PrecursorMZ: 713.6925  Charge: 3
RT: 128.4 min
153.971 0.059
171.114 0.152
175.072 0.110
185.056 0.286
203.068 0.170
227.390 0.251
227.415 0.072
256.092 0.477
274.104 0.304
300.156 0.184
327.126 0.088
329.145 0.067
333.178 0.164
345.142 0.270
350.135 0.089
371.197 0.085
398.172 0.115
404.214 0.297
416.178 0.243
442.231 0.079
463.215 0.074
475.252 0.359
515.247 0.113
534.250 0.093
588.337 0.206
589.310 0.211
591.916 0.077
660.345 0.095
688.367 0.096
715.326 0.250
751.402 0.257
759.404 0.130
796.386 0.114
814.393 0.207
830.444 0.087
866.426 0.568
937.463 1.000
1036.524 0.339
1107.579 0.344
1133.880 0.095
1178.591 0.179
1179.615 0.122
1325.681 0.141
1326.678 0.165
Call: DSAAAVEAVFAAVADYLAAGEK (confidence 99%)
Precursor mass error: +1.2 ppm; Bonds covered: 17 of 21; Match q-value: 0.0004; Protein: DNA-binding protein HU (hup, A0A0H2ZMW4); Residues: 21-42; Precursor neutral mass: 2138.056 Da; Order taken from the database: D1-S2, E7-A8, G20-K22
Ions assigned:
- 333.178: y3
- 404.214: y4
- 475.252: y5
- 588.337: y6
- 751.402: y7
- 866.426: y8
- 937.463: y9
- 1036.524: y10
- 1107.579: y11
- 1178.591: y12
- 1325.681: y13
- 203.068: b2
- 274.104: b3
- 345.142: b4
- 416.178: b5
- 515.247: b6
- 715.326: b8
- 814.393: b9
- 185.056: b2-H2O
- 256.092: b3-H2O
- 327.126: b4-H2O
- 398.172: b5-H2O
- 796.386: b9-H2O
- 175.072: a2
- 171.114: internal AV
- 300.156: internal AVE
- 329.145: internal AAGE
- 350.135: internal ADY
- 371.197: internal AAVE
- 1326.678: y13 13C

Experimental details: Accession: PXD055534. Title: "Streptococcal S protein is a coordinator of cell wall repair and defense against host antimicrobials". Species: Streptococcus pneumoniae D39. The study examines how the conserved streptococcal S protein (Ess) coordinates cell wall repair and modification in Streptococcus pneumoniae. Proteins interacting with the S protein were identified by GFP-Trap pull-down of a GFP-Ess fusion strain compared with a strain expressing GFP alone as a negative control, followed by LC-MS/MS. Recorded for this sample: strain: D39; material: cell lysate; medium: C+Y medium; time: exponential phase (OD600 0.2); extract: GFP-Trap pull-down. The digesting enzyme was trypsin. MS instrument: Orbitrap Exploris 480.